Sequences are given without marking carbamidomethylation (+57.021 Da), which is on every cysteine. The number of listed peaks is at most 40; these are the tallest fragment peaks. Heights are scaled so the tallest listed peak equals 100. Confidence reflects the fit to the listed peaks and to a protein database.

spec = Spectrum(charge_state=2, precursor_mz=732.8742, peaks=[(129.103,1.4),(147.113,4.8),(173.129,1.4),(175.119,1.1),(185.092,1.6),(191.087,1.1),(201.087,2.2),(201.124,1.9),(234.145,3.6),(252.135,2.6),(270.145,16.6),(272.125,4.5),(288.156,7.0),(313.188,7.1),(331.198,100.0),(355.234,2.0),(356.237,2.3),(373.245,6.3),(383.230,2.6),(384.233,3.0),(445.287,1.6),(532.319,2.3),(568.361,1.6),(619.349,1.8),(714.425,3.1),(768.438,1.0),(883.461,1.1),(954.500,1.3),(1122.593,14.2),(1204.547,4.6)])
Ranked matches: {"AEAAPAADEAPAKPR": "very likely"}
Modifications: none | Chemical formula: C62H101N19O22 | Monoisotopic mass: 1463.7369 Da | Matched intensity: 13% | Bond coverage: 8 of 14 | From protein: RNA helicase (cshA, A0ABY3Z3Z7) | Residues: 841-855 | Species: Streptomyces rimosus | Observed mass: 1463.734 Da | Residues the ladder does not order: A1-E2, P5-A6, E9-A10, P11-P14
Assignments: 175.119: y1, 568.361: y5, 768.438: y7, 883.461: y8, 954.500: y9, 1122.593: y11, 201.087: b2, 272.125: b3

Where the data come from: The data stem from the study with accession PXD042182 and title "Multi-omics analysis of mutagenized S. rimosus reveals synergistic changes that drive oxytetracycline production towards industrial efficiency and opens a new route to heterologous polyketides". Sample source (organism): Streptomyces rimosus subsp. rimosus. Conditions of this sample: material: cells. The peptides come from proteins digested with trypsin. The instrument used was Q Exactive HF. Multiply charged fragments may be listed at their singly charged m/z, since the data were charge-deconvoluted.